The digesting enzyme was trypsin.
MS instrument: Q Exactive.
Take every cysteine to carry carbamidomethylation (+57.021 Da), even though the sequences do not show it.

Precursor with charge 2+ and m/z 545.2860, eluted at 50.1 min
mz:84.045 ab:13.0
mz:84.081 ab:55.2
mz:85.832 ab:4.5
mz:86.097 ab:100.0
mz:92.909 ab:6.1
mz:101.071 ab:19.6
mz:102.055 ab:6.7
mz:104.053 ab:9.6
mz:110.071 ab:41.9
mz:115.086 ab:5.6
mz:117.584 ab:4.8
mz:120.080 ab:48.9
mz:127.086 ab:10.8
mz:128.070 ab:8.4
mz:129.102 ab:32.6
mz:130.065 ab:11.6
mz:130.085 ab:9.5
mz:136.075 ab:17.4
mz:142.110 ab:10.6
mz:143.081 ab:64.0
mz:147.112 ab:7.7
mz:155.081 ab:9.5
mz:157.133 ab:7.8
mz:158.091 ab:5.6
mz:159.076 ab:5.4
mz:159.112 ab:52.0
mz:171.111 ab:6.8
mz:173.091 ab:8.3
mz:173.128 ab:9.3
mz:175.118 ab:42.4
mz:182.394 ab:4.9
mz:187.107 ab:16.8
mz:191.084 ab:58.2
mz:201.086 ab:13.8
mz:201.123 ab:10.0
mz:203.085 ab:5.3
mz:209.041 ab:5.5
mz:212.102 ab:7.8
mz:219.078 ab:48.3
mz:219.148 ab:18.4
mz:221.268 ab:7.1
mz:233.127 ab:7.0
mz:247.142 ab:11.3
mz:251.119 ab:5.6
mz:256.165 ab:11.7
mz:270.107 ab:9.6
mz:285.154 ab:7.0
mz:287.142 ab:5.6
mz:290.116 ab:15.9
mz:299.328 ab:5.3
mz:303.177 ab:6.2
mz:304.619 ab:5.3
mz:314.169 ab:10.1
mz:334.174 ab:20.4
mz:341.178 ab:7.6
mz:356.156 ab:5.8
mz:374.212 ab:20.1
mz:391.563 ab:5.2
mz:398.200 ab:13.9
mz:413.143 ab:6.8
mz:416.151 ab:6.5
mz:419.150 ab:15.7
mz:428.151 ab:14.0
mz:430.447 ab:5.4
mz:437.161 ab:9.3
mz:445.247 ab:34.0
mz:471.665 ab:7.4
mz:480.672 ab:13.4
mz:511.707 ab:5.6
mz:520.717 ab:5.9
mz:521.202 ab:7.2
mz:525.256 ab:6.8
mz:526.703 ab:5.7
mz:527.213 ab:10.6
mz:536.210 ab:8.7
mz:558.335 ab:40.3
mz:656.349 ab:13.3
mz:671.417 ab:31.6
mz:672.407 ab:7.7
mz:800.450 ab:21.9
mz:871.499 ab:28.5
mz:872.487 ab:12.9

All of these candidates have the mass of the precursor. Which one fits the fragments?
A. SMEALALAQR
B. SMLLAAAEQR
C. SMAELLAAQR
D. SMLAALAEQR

C fits best. The counts of b and y ions that match are 7 for A, 5 for B, 10 for C and 4 for D.

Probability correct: 99%
Annotation:
86.097 imm(L/I)
191.084 a2
219.078 b2
175.118 y1
558.335 y5
445.247 y4
671.417 y6
871.499 y8
800.450 y7
374.212 y3
101.071 imm(Q)
290.116 b3
84.045 imm(E-H2O)
256.165 int LAA
314.169 int AEL
104.053 imm(M)
102.055 imm(E)
303.177 y2
158.091 y1-NH3